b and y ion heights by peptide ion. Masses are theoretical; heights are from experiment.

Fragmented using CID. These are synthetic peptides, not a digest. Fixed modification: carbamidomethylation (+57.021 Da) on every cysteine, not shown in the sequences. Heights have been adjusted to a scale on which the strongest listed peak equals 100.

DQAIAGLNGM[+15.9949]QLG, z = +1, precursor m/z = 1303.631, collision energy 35
moz 464.217 | relInt 1 | assignment y4,
moz 499.251 | relInt 1 | assignment b5,
moz 521.239 | relInt 2 | assignment y5,
moz 556.273 | relInt 1 | assignment b6,
moz 635.282 | relInt 15 | assignment y6,
moz 669.357 | relInt 11 | assignment b7,
moz 748.366 | relInt 7 | assignment y7,
moz 783.400 | relInt 12 | assignment b8,
moz 805.387 | relInt 45 | assignment y8,
moz 840.421 | relInt 6 | assignment b9,
moz 876.424 | relInt 58 | assignment y9,
moz 987.456 | relInt 14 | assignment b10,
moz 989.508 | relInt 21 | assignment y10,
moz 1060.546 | relInt 18 | assignment y11,
moz 1115.515 | relInt 29 | assignment b11,
moz 1188.604 | relInt 4 | assignment y12,
moz 1228.599 | relInt 100 | assignment b12

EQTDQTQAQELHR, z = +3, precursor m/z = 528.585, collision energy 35
moz 377.204 | relInt 6 | assignment y6^2,
moz 441.233 | relInt 6 | assignment y7^2,
moz 491.757 | relInt 29 | assignment y8^2,
moz 555.786 | relInt 23 | assignment y9^2,
moz 613.300 | relInt 71 | assignment y10^2,
moz 663.823 | relInt 100 | assignment y11^2

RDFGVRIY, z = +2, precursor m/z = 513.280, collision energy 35
moz 182.081 | relInt 19 | assignment y1,
moz 272.135 | relInt 27 | assignment b2,
moz 295.165 | relInt 6 | assignment y2,
moz 366.201 | relInt 100 | assignment b6^2,
moz 419.204 | relInt 4 | assignment b3,
moz 422.743 | relInt 64 | assignment b7^2,
moz 435.229 | relInt 2 | assignment y7^2,
moz 451.266 | relInt 4 | assignment y3,
moz 476.225 | relInt 8 | assignment b4,
moz 575.294 | relInt 18 | assignment b5,
moz 607.356 | relInt 7 | assignment y5,
moz 731.395 | relInt 1 | assignment b6,
moz 754.425 | relInt 51 | assignment y6,
moz 844.479 | relInt 11 | assignment b7,
moz 869.452 | relInt 13 | assignment y7

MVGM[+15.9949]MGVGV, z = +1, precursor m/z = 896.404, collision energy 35
moz 288.138 | relInt 2 | assignment b3,
moz 435.173 | relInt 10 | assignment b4,
moz 462.238 | relInt 7 | assignment y5,
moz 566.214 | relInt 11 | assignment b5,
moz 609.273 | relInt 2 | assignment y6,
moz 623.235 | relInt 19 | assignment b6,
moz 666.295 | relInt 22 | assignment y7,
moz 722.303 | relInt 100 | assignment b7,
moz 765.363 | relInt 2 | assignment y8,
moz 779.325 | relInt 20 | assignment b8

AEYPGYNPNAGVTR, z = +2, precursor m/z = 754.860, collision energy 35
moz 364.150 | relInt 2 | assignment b3,
moz 432.257 | relInt 4 | assignment y4,
moz 573.289 | relInt 100 | assignment y11^2,
moz 654.820 | relInt 31 | assignment y12^2,
moz 681.288 | relInt 6 | assignment b6,
moz 714.389 | relInt 16 | assignment y7,
moz 795.331 | relInt 7 | assignment b7,
moz 828.432 | relInt 11 | assignment y8,
moz 991.496 | relInt 2 | assignment y9,
moz 1048.517 | relInt 2 | assignment y10,
moz 1077.464 | relInt 1 | assignment b10,
moz 1145.570 | relInt 15 | assignment y11,
moz 1233.553 | relInt 2 | assignment b12

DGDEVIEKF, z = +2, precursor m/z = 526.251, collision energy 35
moz 166.086 | relInt 35 | assignment y1,
moz 173.056 | relInt 5 | assignment b2,
moz 268.658 | relInt 1 | assignment y4^2,
moz 288.083 | relInt 22 | assignment b3,
moz 294.181 | relInt 54 | assignment y2,
moz 382.713 | relInt 1 | assignment y6^2,
moz 417.125 | relInt 31 | assignment b4,
moz 423.224 | relInt 68 | assignment y3,
moz 440.227 | relInt 3 | assignment y7^2,
moz 443.711 | relInt 39 | assignment b8^2,
moz 468.737 | relInt 9 | assignment y8^2,
moz 516.194 | relInt 57 | assignment b5,
moz 536.308 | relInt 100 | assignment y4,
moz 629.278 | relInt 70 | assignment b6,
moz 635.376 | relInt 51 | assignment y5,
moz 758.320 | relInt 85 | assignment b7,
moz 764.419 | relInt 25 | assignment y6,
moz 879.446 | relInt 12 | assignment y7,
moz 886.415 | relInt 98 | assignment b8

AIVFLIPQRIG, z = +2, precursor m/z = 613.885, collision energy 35
moz 185.128 | relInt 1 | assignment b2,
moz 189.123 | relInt 1 | assignment y2,
moz 284.197 | relInt 7 | assignment b3,
moz 345.224 | relInt 2 | assignment y3,
moz 398.756 | relInt 4 | assignment y7^2,
moz 431.265 | relInt 5 | assignment b4,
moz 472.290 | relInt 3 | assignment y8^2,
moz 473.283 | relInt 5 | assignment y4,
moz 519.827 | relInt 29 | assignment b9^2,
moz 521.824 | relInt 7 | assignment y9^2,
moz 544.349 | relInt 23 | assignment b5,
moz 570.336 | relInt 100 | assignment y5,
moz 576.369 | relInt 11 | assignment b10^2,
moz 578.366 | relInt 7 | assignment y10^2,
moz 657.433 | relInt 57 | assignment b6,
moz 683.420 | relInt 21 | assignment y6,
moz 754.486 | relInt 1 | assignment b7,
moz 796.504 | relInt 8 | assignment y7,
moz 882.545 | relInt 2 | assignment b8,
moz 943.572 | relInt 8 | assignment y8,
moz 1038.646 | relInt 5 | assignment b9,
moz 1042.641 | relInt 1 | assignment y9

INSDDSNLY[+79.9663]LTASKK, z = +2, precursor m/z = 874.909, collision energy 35
moz 275.208 | relInt 2 | assignment y2,
moz 315.166 | relInt 3 | assignment b3,
moz 362.240 | relInt 13 | assignment y3,
moz 430.193 | relInt 7 | assignment b4,
moz 433.277 | relInt 14 | assignment y4,
moz 502.265 | relInt 2 | assignment y8^2,
moz 534.325 | relInt 26 | assignment y5,
moz 545.220 | relInt 14 | assignment b5,
moz 559.286 | relInt 2 | assignment y9^2,
moz 602.802 | relInt 11 | assignment y10^2,
moz 632.252 | relInt 6 | assignment b6,
moz 647.409 | relInt 36 | assignment y6,
moz 660.316 | relInt 22 | assignment y11^2,
moz 717.829 | relInt 17 | assignment y12^2,
moz 746.295 | relInt 9 | assignment b7,
moz 761.345 | relInt 100 | assignment y13^2,
moz 801.856 | relInt 7 | assignment b14^2,
moz 818.367 | relInt 42 | assignment y14^2,
moz 859.379 | relInt 13 | assignment b8,
moz 890.438 | relInt 43 | assignment y7,
moz 1003.522 | relInt 23 | assignment y8,
moz 1102.409 | relInt 13 | assignment b9,
moz 1117.565 | relInt 23 | assignment y9,
moz 1204.597 | relInt 57 | assignment y10,
moz 1215.493 | relInt 11 | assignment b10,
moz 1316.541 | relInt 4 | assignment b11,
moz 1319.624 | relInt 28 | assignment y11,
moz 1387.578 | relInt 7 | assignment b12,
moz 1434.651 | relInt 11 | assignment y12,
moz 1474.610 | relInt 2 | assignment b13,
moz 1521.683 | relInt 12 | assignment y13,
moz 1602.705 | relInt 4 | assignment b14,
moz 1635.726 | relInt 1 | assignment y14

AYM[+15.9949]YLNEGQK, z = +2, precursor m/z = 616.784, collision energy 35
moz 235.108 | relInt 5 | assignment b2,
moz 275.171 | relInt 3 | assignment y2,
moz 332.193 | relInt 13 | assignment y3,
moz 344.685 | relInt 2 | assignment y6^2,
moz 382.143 | relInt 29 | assignment b3,
moz 461.235 | relInt 14 | assignment y4,
moz 499.734 | relInt 95 | assignment y8^2,
moz 545.206 | relInt 15 | assignment b4,
moz 575.278 | relInt 50 | assignment y5,
moz 581.266 | relInt 14 | assignment y9^2,
moz 658.291 | relInt 35 | assignment b5,
moz 688.362 | relInt 30 | assignment y6,
moz 772.333 | relInt 9 | assignment b6,
moz 851.426 | relInt 100 | assignment y7,
moz 901.376 | relInt 11 | assignment b7,
moz 958.398 | relInt 3 | assignment b8,
moz 998.461 | relInt 29 | assignment y8,
moz 1086.456 | relInt 14 | assignment b9

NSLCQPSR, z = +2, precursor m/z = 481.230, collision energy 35
moz 175.119 | relInt 12 | assignment y1,
moz 202.082 | relInt 8 | assignment b2,
moz 262.151 | relInt 2 | assignment y2,
moz 315.166 | relInt 30 | assignment b3,
moz 324.150 | relInt 3 | assignment y5^2,
moz 359.204 | relInt 31 | assignment y3,
moz 380.692 | relInt 10 | assignment y6^2,
moz 424.208 | relInt 12 | assignment y7^2,
moz 475.197 | relInt 21 | assignment b4,
moz 487.262 | relInt 14 | assignment y4,
moz 603.255 | relInt 8 | assignment b5,
moz 647.293 | relInt 100 | assignment y5,
moz 760.377 | relInt 16 | assignment y6,
moz 787.340 | relInt 15 | assignment b7

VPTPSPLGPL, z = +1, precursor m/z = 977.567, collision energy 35
moz 286.176 | relInt 5 | assignment y3,
moz 298.176 | relInt 1 | assignment b3,
moz 395.229 | relInt 9 | assignment b4,
moz 399.260 | relInt 1 | assignment y4,
moz 482.261 | relInt 9 | assignment b5,
moz 496.313 | relInt 89 | assignment y5,
moz 583.345 | relInt 9 | assignment y6,
moz 680.398 | relInt 100 | assignment y7,
moz 692.398 | relInt 25 | assignment b7,
moz 749.419 | relInt 27 | assignment b8,
moz 781.445 | relInt 21 | assignment y8,
moz 846.472 | relInt 6 | assignment b9,
moz 878.498 | relInt 23 | assignment y9

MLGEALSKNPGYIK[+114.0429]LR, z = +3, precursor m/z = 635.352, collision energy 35
moz 245.132 | relInt 13 | assignment b2,
moz 288.203 | relInt 9 | assignment y2,
moz 302.153 | relInt 4 | assignment b3,
moz 322.216 | relInt 7 | assignment y4^2,
moz 403.748 | relInt 6 | assignment y5^2,
moz 415.726 | relInt 2 | assignment b8^2,
moz 431.196 | relInt 11 | assignment b4,
moz 432.259 | relInt 4 | assignment y6^2,
moz 472.747 | relInt 6 | assignment b9^2,
moz 480.785 | relInt 58 | assignment y7^2,
moz 502.233 | relInt 13 | assignment b5,
moz 521.273 | relInt 10 | assignment b10^2,
moz 530.341 | relInt 39 | assignment y3,
moz 537.806 | relInt 11 | assignment y8^2,
moz 549.784 | relInt 14 | assignment b11^2,
moz 601.854 | relInt 23 | assignment y9^2,
moz 615.317 | relInt 25 | assignment b6,
moz 643.425 | relInt 35 | assignment y4,
moz 645.370 | relInt 21 | assignment y10^2,
moz 687.858 | relInt 8 | assignment b13^2,
moz 702.349 | relInt 50 | assignment b7,
moz 737.430 | relInt 42 | assignment y12^2,
moz 801.952 | relInt 13 | assignment y13^2,
moz 806.488 | relInt 18 | assignment y5,
moz 808.927 | relInt 13 | assignment b14^2,
moz 830.444 | relInt 100 | assignment b8,
moz 863.510 | relInt 10 | assignment y6,
moz 865.469 | relInt 8 | assignment b15^2,
moz 887.005 | relInt 12 | assignment y15^2,
moz 944.487 | relInt 17 | assignment b9,
moz 960.562 | relInt 14 | assignment y7,
moz 1041.540 | relInt 5 | assignment b10,
moz 1074.605 | relInt 6 | assignment y8,
moz 1098.561 | relInt 3 | assignment b11,
moz 1261.625 | relInt 2 | assignment b12